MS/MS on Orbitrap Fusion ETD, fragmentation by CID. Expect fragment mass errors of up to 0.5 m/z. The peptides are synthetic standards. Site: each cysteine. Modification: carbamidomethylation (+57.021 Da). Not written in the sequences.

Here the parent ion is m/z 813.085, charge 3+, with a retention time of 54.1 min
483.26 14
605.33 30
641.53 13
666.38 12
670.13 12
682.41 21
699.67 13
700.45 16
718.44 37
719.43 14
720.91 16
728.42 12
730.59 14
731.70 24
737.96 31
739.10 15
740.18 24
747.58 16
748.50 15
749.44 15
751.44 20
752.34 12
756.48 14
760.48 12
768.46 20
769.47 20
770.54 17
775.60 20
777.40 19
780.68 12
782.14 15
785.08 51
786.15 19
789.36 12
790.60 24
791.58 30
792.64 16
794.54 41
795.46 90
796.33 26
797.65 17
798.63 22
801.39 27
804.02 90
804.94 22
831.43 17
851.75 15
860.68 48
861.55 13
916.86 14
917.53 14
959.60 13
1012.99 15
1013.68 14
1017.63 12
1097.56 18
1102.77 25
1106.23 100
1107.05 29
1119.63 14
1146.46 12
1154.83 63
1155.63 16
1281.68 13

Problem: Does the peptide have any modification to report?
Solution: No modifications to list.

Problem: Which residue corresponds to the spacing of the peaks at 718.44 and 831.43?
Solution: They sit 112.99 apart, and that matches leucine or isoleucine (L/I) (residue mass 113.08).

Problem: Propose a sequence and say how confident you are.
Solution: LIWTEDGHSYIYQLLNSGLSK (99%)

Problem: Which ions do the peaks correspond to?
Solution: 605.33 y6; 718.44 y7; 719.43 y7 iso1; 737.96 y19³⁺; 804.02 b13²⁺; 831.43 y8; 860.68 b14²⁺; 959.60 y9; 1012.99 y18²⁺; 1017.63 b17²⁺; 1102.77 b19²⁺; 1106.23 y19²⁺; 1146.46 b20²⁺